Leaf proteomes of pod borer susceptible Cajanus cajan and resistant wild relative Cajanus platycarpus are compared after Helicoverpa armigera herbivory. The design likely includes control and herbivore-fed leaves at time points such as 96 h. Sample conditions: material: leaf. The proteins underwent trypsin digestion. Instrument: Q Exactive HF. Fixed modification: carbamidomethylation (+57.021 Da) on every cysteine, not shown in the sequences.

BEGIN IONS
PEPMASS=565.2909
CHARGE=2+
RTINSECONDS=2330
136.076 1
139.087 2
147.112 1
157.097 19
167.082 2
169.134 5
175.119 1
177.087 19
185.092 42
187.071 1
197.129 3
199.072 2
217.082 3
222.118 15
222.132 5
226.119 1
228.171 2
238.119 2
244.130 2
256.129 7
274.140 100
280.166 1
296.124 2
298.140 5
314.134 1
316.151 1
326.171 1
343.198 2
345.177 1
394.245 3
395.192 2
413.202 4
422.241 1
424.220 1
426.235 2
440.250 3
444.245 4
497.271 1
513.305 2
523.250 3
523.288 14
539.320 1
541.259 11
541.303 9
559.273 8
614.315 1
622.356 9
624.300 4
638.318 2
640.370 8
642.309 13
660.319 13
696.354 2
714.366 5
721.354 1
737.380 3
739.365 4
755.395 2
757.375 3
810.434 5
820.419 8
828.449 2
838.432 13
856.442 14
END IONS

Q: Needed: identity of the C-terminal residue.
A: Alanine, symbol A.

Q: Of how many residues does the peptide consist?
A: 11 residues long.

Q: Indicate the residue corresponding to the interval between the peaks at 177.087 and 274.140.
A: Observed 97.053, residue mass 97.053, matched to proline (P).

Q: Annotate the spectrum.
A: internal PS-CO (157.097) | internal PS-H2O (167.082) | internal PV-CO (169.134) | y2 (177.087) | internal PS (185.092) | internal PV (197.129) | b2-H2O (199.072) | b2 (217.082) | internal VK (228.171) | internal KD (244.130) | y3-H2O (256.129) | y3 (274.140) | internal DTP-H2O (296.124) | b3-H2O (298.140) | internal DTP (314.134) | b3 (316.151) | internal VKD (343.198) | internal KDT (345.177) | internal DTPV (413.202) | b4-H2O (426.235) | b4 (444.245) | b5-H2O (541.259) | b5 (559.273) | b6-H2O (642.309) | b6 (660.319) | b7-H2O (739.365) | b7 (757.375) | a8 (828.449) | b8-H2O (838.432) | b8 (856.442)

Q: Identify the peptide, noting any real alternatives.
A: ESVKDTPVPSA, confident, 99%

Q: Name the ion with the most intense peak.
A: m/z 274.140 represents y3, namely the last 3 residues (PSA), charge 1+.

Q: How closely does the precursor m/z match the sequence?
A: Theoretical m/z 565.2904; mass error +0.9 ppm.

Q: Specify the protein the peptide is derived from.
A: Proteasome subunit beta (KK1_008128, A0A151U7Y1), residues 194 to 204.